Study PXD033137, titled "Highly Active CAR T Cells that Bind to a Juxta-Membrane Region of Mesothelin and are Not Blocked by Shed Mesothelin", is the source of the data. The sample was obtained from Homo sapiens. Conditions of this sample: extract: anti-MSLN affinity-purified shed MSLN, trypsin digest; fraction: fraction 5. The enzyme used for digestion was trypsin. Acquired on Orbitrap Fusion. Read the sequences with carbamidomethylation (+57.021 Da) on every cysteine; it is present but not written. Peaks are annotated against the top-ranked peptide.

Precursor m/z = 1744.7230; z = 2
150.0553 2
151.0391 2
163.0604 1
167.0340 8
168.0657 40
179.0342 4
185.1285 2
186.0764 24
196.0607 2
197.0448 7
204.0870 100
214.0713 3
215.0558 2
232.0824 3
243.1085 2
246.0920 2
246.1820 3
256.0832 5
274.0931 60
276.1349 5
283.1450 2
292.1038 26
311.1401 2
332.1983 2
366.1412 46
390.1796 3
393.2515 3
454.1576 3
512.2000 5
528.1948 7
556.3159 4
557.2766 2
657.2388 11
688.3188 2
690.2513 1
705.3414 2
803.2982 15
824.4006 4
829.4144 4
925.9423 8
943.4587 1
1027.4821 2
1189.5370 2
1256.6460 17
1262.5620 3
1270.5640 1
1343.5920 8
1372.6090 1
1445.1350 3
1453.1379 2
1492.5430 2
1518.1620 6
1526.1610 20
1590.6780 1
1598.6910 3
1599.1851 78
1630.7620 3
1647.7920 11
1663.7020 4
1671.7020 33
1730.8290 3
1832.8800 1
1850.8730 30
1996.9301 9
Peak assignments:
  246.1820 y2 +VK
  393.2515 y3 +F
  556.3159 y4 +Y
  829.4144 y7 +GSE
  943.4587 y8 +N
  185.1285 b2 +LA
  332.1983 b3 +F
  705.3414 b6 +QNM
  557.2766 b5-NH3
  688.3188 b6-NH3
  168.0657 oxonium HexNAc-2H2O
  186.0764 oxonium HexNAc-H2O
  204.0870 oxonium HexNAc
  274.0931 oxonium NeuAc-H2O
  292.1038 oxonium NeuAc
  366.1412 oxonium HexHexNAc
  512.2000 oxonium HexHexNAcFuc
  528.1948 oxonium Hex2HexNAc
  657.2388 oxonium HexHexNAcNeuAc
  824.4006 Y0 2+
  925.9423 Y1 2+
  1027.4821 Y2 2+
  1189.5370 Y4 2+
  1270.5640 Y5 2+
  1647.7920 Y0
  1850.8730 Y1
  1996.9301 Y1+Fuc
  243.1085 internal-QN
  246.0920 internal-NM
  276.1349 internal-FQ
  283.1450 internal-YF-CO
  311.1401 internal-YF
  390.1796 internal-FQN
Putative peptide: LAFQNMNGSEYFVK with an N-glycan of about 1841 Da, composition not settled - fairly confident, 90%